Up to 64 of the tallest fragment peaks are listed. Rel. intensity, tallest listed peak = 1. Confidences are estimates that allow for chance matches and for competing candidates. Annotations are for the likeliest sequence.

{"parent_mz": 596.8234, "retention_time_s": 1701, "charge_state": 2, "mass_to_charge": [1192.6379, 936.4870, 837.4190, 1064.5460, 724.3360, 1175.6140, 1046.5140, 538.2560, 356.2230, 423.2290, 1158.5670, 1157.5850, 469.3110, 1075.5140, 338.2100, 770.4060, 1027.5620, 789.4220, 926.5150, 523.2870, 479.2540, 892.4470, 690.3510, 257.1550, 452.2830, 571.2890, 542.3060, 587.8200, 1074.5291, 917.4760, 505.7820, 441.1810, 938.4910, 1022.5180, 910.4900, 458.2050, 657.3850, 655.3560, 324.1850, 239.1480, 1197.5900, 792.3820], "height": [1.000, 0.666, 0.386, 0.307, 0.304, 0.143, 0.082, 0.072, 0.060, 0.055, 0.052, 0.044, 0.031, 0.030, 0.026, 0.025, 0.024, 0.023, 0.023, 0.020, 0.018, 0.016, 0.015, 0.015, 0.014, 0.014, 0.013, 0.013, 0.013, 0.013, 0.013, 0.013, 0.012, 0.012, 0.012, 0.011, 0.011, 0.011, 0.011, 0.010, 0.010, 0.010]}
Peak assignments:
239.15  b2-H2O
257.16  b2
356.22  b3
423.23  y3
452.28  b4-NH3
458.21  internal WDR
469.31  b4
538.26  y4
571.29  internal LWDR
587.82  precursor-H2O^2
724.34  y5
770.41  b6
837.42  y6
926.52  b7
936.49  y7
1027.56  b8
1064.55  y8
1192.64  precursor
What it could be: {"KQVLWDRTF": "confident, 99%"}
Modified residues: none; Mass error: -6.5 ppm; Share of listed intensity explained: 83%; Cleavages seen: 8 of 8; Source protein: Signal transducer and activator of transcription 1-alpha/beta (STAT1, P42224); Location: 298-306; Taxon: Homo sapiens

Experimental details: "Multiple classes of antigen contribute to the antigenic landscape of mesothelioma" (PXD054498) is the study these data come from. The sample comes from Homo sapiens. The spectra come from peptides that were not subjected to protease digestion. Recorded on Bruker Daltonics timsTOF series.